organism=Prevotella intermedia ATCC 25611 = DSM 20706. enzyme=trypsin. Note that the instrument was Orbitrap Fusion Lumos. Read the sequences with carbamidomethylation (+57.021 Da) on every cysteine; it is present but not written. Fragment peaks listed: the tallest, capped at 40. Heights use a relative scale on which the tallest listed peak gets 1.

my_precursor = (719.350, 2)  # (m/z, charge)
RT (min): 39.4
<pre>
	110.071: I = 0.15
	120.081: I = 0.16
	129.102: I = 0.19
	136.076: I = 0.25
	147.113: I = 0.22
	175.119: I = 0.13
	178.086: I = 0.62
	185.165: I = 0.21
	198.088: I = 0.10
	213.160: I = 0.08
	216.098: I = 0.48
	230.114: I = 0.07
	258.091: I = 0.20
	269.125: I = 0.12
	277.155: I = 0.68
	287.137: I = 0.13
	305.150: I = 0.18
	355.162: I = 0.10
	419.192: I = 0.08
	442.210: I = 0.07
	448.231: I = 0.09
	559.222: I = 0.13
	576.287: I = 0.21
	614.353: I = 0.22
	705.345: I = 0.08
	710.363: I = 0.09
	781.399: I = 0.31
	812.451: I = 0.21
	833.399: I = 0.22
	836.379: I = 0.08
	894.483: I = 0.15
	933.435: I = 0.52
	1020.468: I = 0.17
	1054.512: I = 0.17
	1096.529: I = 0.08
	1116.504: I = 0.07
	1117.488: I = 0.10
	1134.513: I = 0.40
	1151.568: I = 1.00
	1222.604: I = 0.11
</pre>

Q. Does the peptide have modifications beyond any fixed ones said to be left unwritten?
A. No, none to report.

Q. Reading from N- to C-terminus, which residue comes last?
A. Residue: arginine (R).

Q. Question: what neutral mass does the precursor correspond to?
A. Using (m/z − 1.00728) × 2, the mass is 1436.685 Da.

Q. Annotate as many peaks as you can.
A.
ion	m/z
y1+ +R	175.119
y3+ +SW	448.231
y5+ +YV	710.363
y6+ +A	781.399
y7+ +I	894.483
y8+ +C	1054.512
y9+ +P	1151.568
y9++	576.287
y10+ +A	1222.604
b2+ +NT	216.098
b3+ +A	287.137
b2-H2O+	198.088
b3-H2O+	269.125
int APCI	442.210
immonium Y	136.076

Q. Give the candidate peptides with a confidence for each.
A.
* NTAPCIAYVSWR, probability 0.99

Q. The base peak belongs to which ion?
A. The signal at m/z 1151.568 corresponds to y9+, namely the last 9 residues (PCIAYVSWR), charge 1+.

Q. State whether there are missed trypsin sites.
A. The peptide contains none.

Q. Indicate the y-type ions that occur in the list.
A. y1, y3, y5, y6, y7, y8, y9 and y10.